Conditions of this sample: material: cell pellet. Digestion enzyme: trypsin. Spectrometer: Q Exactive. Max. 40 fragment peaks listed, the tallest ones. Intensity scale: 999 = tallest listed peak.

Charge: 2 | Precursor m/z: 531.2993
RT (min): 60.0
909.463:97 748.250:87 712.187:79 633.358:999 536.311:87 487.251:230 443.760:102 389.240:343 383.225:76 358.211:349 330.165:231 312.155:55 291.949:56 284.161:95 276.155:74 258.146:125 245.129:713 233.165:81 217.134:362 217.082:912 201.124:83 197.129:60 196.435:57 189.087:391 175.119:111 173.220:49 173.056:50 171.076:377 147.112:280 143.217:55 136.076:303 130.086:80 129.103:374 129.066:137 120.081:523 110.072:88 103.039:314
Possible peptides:
* TDLVPFLEK [confident, 99%]
Modifications: none; Molecular formula: C50H80N10O15; Calculated monoisotopic mass: 1060.5805 Da; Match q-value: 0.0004; Neutral mass: 1060.584 Da; Residues whose order the peaks leave open: T1-D2
Peak identities: 633.358 (y5), 217.082 (b2), 245.129 (int PF), 120.081 (immonium F), 189.087 (a2), 129.103 (y1-H2O), 217.134 (int PF-CO), 358.211 (int PFL), 389.240 (y3), 147.112 (y1), 330.165 (b3), 487.251 (int PFLE), 258.146 (y2-H2O), 536.311 (y4), 130.086 (y1-NH3), 276.155 (y2), 197.129 (int VP), 312.155 (b3-H2O)